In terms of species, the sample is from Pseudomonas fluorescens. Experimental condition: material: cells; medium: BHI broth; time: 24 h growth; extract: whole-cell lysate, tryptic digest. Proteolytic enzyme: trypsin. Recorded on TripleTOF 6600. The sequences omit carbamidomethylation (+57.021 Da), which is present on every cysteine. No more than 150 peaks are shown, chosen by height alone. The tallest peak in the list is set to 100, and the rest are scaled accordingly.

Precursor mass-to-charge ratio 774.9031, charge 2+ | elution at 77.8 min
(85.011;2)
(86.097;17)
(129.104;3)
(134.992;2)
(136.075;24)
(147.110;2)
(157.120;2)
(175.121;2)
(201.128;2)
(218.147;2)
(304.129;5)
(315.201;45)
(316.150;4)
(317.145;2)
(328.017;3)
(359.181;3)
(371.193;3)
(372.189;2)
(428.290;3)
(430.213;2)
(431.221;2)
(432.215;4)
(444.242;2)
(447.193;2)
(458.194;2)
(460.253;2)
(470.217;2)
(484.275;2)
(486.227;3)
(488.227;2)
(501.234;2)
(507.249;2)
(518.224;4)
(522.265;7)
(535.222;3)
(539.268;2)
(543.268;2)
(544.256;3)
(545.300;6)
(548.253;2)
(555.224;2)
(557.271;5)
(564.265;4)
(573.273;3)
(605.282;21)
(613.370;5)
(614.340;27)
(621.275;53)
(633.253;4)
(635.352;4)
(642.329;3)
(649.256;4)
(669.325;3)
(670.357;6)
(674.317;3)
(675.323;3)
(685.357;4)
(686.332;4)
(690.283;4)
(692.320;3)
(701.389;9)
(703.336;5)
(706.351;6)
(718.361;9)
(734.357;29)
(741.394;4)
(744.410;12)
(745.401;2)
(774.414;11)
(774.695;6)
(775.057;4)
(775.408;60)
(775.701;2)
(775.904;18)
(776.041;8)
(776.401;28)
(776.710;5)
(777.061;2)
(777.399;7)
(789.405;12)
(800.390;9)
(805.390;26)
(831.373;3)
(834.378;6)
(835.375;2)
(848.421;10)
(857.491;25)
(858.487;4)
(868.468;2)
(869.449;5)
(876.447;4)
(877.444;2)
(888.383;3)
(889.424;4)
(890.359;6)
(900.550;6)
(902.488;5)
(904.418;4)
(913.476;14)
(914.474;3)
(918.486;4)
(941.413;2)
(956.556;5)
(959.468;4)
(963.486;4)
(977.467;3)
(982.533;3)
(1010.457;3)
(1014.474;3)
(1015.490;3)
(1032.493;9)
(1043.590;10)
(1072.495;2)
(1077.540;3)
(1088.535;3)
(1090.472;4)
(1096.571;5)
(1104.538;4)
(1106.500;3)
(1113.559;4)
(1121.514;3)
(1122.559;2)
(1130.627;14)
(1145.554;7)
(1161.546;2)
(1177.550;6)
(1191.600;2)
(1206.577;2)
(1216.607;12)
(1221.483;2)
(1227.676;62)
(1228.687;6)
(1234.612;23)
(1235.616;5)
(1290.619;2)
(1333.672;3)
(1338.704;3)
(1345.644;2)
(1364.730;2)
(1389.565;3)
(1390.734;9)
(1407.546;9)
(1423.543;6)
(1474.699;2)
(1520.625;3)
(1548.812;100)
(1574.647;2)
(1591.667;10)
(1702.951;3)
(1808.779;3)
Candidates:
  ASYPSSVLMNAIPAK - 99%
PTMs: none
Elemental formula: C69H113N17O21S
Monoisotopic mass: 1547.8018 Da
Precursor mass error: -6.5 ppm
Bond coverage: 12 of 14
From protein: Histidinol dehydrogenase (hisD, Q3KHZ2)
Location: 142-156
Taxon: Pseudomonas fluorescens
Order not fixed by the main ion series: A1-S2, N10-A11
Fragment matches:
imm(L/I) 86.10
imm(Y) 136.08
y1 147.11
y2 218.15
b3-H2O 304.13
y3 315.20
int(PSSV) 371.19
y4 428.29
int(LMNA) 430.21
int(PSSVL) 484.28
y6 613.37
y12++ 614.34
b7-H2O 674.32
b7 692.32
y7 744.41
y8 857.49
y8 isotope 858.49
y9 956.56
b10-H2O 1032.49
y10 1043.59
b11 1121.51
y11 1130.63
b12-H2O 1216.61
y12 1227.68
y12 isotope 1228.69
b12 1234.61
b12 isotope 1235.62
y13 1390.73
prec 1548.81